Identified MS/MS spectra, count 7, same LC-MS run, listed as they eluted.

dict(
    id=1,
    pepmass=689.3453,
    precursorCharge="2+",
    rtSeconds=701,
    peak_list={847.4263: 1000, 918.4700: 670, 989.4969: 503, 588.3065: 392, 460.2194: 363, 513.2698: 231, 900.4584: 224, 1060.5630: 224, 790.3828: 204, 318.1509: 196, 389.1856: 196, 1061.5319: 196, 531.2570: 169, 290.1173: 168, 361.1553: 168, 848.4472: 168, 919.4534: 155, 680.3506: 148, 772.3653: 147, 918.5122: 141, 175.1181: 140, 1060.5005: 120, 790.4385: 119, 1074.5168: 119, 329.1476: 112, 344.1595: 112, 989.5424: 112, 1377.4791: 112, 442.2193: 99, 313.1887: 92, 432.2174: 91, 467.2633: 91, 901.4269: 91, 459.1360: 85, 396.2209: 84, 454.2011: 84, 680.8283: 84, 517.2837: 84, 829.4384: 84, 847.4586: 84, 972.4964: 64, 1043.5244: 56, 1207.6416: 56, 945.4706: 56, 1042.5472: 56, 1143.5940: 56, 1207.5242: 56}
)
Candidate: VAM(+15.99)AAAGTTANVER [0.99]
Mods: oxidation on M3
Labelled peaks:
| m/z | ion |
|---|---|
| 175.1181 | y1 |
| 588.3065 | y5 |
| 847.4263 | y8 |
| 918.4700 | y9 |
| 989.4969 | y10 |
| 318.1509 | b3 |
| 389.1856 | b4 |
| 460.2194 | b5 |
| 531.2570 | b6 |
| 790.3828 | b9 |
| 1074.5168 | b12 |
| 900.4584 | y9-18 |
| 901.4269 | y9-17 |
| 1043.5244 | y11-17 |
| 396.2209 | b5-64 |
| 442.2193 | b5-18 |
| 772.3653 | b9-18 |
| 680.8283 | p-17^2 |
| 290.1173 | internal-AM(+15.99)A |
| 361.1553 | internal-AM(+15.99)AA |

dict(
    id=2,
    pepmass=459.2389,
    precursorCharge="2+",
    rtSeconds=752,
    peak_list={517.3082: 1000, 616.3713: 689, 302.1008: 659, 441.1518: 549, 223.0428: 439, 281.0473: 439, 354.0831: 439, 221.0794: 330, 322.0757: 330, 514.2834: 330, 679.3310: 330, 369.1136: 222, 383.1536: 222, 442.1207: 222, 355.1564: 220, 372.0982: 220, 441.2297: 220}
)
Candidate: DGEVQTIR [0.90]
Mods: none
Labelled peaks:
| m/z | ion |
|---|---|
| 517.3082 | y4 |
| 616.3713 | y5 |
| 302.1008 | b3 |
| 383.1536 | b4-18 |

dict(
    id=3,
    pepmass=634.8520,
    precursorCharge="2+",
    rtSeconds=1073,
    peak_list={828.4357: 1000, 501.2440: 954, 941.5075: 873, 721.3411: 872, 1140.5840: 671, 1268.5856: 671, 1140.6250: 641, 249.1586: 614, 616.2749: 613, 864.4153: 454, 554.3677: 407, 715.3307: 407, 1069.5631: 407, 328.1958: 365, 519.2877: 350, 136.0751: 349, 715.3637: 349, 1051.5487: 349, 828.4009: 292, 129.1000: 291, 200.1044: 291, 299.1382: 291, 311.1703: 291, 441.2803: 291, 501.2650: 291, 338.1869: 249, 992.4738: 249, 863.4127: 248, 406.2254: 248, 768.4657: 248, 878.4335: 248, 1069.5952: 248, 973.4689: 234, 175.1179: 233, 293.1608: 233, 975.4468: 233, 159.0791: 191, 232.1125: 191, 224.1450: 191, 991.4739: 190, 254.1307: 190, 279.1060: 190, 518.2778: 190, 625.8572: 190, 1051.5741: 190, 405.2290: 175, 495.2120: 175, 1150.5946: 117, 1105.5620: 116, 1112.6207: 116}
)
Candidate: KAQIIVDYYR [0.99]
Mods: none
Labelled peaks:
| m/z | ion |
|---|---|
| 175.1179 | y1 |
| 338.1869 | y2 |
| 501.2440 | y3 |
| 616.2749 | y4 |
| 715.3307 | y5 |
| 828.4357 | y6 |
| 941.5075 | y7 |
| 1069.5631 | y8 |
| 1140.6250 | y9 |
| 328.1958 | b3 |
| 441.2803 | b4 |
| 554.3677 | b5 |
| 768.4657 | b7 |
| 1051.5487 | y8-18 |
| 311.1703 | b3-17 |
| 625.8572 | p-18^2 |
| 200.1044 | internal-AQ |
| 136.0751 | Imm-Y |

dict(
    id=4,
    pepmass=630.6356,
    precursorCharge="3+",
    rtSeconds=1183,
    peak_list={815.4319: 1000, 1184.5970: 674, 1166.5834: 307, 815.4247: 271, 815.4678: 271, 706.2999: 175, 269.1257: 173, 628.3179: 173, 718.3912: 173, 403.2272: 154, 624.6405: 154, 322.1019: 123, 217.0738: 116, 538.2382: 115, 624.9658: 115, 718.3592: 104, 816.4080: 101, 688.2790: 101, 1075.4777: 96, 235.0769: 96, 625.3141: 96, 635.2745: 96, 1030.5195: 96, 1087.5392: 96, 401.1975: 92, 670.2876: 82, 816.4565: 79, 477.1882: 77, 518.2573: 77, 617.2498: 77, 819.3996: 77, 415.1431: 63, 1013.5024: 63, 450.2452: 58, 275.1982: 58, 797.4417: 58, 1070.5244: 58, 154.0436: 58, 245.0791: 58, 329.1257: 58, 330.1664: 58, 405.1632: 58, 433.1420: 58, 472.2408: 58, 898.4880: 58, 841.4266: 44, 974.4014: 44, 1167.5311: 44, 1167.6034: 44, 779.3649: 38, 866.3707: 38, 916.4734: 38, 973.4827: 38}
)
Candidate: SM(+15.99)SELAAPGNTPSLDEVR [0.99]
Mods: oxidation on M2
Labelled peaks:
| m/z | ion |
|---|---|
| 403.2272 | y3 |
| 518.2573 | y4 |
| 718.3592 | y6 |
| 815.4247 | y7 |
| 916.4734 | y8 |
| 1030.5195 | y9 |
| 1087.5392 | y10 |
| 1184.5970 | y11 |
| 628.3179 | y12^2 |
| 235.0769 | b2 |
| 322.1019 | b3 |
| 635.2745 | b6 |
| 706.2999 | b7 |
| 1075.4777 | b11 |
| 1013.5024 | y9-17 |
| 1070.5244 | y10-17 |
| 1166.5834 | y11-18 |
| 819.3996 | y16-18^2 |
| 433.1420 | b4-18 |
| 617.2498 | b6-18 |
| 624.6405 | p-18^3 |
| 624.9658 | p-17^3 |
| 245.0791 | internal-DE |
| 269.1257 | internal-PGN |
| 330.1664 | internal-SEL |

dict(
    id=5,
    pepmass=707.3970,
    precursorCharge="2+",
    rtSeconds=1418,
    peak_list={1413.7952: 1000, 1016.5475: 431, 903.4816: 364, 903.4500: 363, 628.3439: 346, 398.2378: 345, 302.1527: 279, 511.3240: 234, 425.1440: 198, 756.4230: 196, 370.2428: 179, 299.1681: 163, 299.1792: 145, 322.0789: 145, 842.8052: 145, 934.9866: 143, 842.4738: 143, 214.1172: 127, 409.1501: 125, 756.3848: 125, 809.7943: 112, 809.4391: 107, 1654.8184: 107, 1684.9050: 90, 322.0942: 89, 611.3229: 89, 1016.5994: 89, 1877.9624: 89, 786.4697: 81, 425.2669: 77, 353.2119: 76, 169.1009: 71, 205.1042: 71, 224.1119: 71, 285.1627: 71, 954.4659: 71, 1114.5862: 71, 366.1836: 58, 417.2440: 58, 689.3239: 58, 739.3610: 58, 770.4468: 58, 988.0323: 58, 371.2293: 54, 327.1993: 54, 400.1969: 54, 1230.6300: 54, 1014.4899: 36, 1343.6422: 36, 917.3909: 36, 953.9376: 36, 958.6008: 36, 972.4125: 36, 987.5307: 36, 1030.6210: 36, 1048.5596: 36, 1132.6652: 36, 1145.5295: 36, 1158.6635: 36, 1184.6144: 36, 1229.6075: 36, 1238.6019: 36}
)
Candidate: LANVIFQPIQDR [0.90]
Mods: none
Labelled peaks:
| m/z | ion |
|---|---|
| 628.3439 | y5 |
| 756.3848 | y6 |
| 903.4816 | y7 |
| 1016.5475 | y8 |
| 299.1681 | b3 |
| 398.2378 | b4 |
| 511.3240 | b5 |
| 400.1969 | y3-18 |
| 611.3229 | y5-17 |
| 739.3610 | y6-17 |
| 370.2428 | a4 |
| 327.1993 | internal-NVI |

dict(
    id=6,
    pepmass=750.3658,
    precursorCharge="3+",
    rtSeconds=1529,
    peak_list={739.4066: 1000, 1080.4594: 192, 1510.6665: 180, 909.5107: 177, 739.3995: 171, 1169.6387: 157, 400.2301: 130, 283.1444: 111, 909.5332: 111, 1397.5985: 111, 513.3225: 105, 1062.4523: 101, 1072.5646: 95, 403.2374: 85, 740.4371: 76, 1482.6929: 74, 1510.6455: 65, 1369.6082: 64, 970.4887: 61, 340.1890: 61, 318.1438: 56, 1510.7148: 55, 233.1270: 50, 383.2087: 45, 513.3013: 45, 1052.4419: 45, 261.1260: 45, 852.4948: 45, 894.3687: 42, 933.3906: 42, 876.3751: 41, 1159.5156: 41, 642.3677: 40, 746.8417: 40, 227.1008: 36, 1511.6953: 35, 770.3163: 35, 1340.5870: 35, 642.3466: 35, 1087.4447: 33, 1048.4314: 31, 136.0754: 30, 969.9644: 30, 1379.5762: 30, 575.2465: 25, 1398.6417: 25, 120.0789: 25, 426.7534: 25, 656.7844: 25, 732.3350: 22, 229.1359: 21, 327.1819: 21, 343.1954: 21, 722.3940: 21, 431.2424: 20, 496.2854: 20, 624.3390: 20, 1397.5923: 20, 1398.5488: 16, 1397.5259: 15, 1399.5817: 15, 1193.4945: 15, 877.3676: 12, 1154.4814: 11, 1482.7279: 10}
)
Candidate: FYGSSHAGSWPYGLPELPGAR [0.99]
Mods: none
Labelled peaks:
| m/z | ion |
|---|---|
| 400.2301 | y4 |
| 513.3225 | y5 |
| 642.3466 | y6 |
| 739.4066 | y7 |
| 852.4948 | y8 |
| 426.7534 | y8^2 |
| 909.5107 | y9 |
| 1072.5646 | y10 |
| 1169.6387 | y11 |
| 969.9644 | y19^2 |
| 894.3687 | b9 |
| 1080.4594 | b10 |
| 1340.5870 | b12 |
| 1397.5923 | b13 |
| 1510.6665 | b14 |
| 383.2087 | y4-17 |
| 496.2854 | y5-17 |
| 624.3390 | y6-18 |
| 722.3940 | y7-17 |
| 1482.7279 | y14-17 |
| 876.3751 | b9-18 |
| 1062.4523 | b10-18 |
| 1159.5156 | b11-18 |
| 1379.5762 | b13-18 |
| 746.8417 | b14-18^2 |
| 283.1444 | a2 |
| 227.1008 | internal-PE |
| 318.1438 | internal-PYG |
| 340.1890 | internal-LPE |
| 120.0789 | Imm-F |
| 136.0754 | Imm-Y |

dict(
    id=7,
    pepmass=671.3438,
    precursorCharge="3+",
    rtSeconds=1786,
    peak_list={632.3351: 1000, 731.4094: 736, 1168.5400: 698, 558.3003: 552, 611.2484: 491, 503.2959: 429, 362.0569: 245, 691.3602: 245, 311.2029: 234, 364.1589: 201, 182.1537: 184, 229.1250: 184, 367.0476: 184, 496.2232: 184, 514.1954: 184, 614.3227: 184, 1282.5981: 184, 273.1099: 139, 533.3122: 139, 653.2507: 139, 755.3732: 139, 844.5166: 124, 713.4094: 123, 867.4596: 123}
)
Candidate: LPFAEPPDWDLVESQLR [0.90]
Mods: none
Labelled peaks:
| m/z | ion |
|---|---|
| 503.2959 | y4 |
| 632.3351 | y5 |
| 731.4094 | y6 |
| 558.3003 | b5 |
| 1168.5400 | b10 |
| 614.3227 | y5-18 |
| 496.2232 | internal-PPDW |
| 514.1954 | internal-PDWD |
| 611.2484 | internal-PPDWD |

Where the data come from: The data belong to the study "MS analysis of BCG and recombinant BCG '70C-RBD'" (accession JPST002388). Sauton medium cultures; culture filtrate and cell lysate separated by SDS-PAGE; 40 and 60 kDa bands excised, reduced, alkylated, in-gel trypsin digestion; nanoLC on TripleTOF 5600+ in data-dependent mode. Sample conditions: organism: Mycobacterium bovis BCG; medium: Sauton medium; extract: SDS-PAGE gel band, in-gel trypsin digest. The proteins were cleaved with trypsin. Which instrument? TripleTOF 5600.